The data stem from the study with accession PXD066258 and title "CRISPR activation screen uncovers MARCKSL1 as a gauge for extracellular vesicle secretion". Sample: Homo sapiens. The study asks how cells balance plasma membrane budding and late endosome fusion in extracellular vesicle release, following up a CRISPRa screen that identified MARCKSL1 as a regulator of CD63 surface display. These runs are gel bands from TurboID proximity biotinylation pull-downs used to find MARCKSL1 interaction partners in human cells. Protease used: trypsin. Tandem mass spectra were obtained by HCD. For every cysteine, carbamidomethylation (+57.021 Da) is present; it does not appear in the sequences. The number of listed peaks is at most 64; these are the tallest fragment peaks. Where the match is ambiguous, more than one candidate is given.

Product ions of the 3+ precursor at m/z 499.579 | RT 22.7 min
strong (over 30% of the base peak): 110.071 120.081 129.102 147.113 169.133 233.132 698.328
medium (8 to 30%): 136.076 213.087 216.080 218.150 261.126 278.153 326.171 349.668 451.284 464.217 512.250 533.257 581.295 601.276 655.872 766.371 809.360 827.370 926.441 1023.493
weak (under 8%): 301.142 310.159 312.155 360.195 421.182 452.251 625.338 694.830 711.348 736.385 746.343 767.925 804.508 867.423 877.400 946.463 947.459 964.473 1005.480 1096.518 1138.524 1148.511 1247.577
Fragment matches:
mz,ion
129.10,y(1)-H2O
147.11,y(1)
136.08,immonium Y
218.15,y(2)
533.26,b(4)
581.30,y(5)
766.37,y(7)
452.25,y(4)
964.47,y(9)
867.42,y(8)
946.46,y(9)-H2O
Top hit: CMKIPTGQEYAAK (confidence 0.99)
Mods: only the fixed ones
Chemical formula: C64H105N17O20S2
Calculated monoisotopic mass: 1495.7163 Da
Share of listed intensity explained: 33%
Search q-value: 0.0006
Protein: Calcium/calmodulin-dependent protein kinase type II subunit delta (CAMK2D, Q13557)
Observed mass: 1495.715 Da
Order not shown by the fragments: C1-I4, G7-Q8, Y10-A11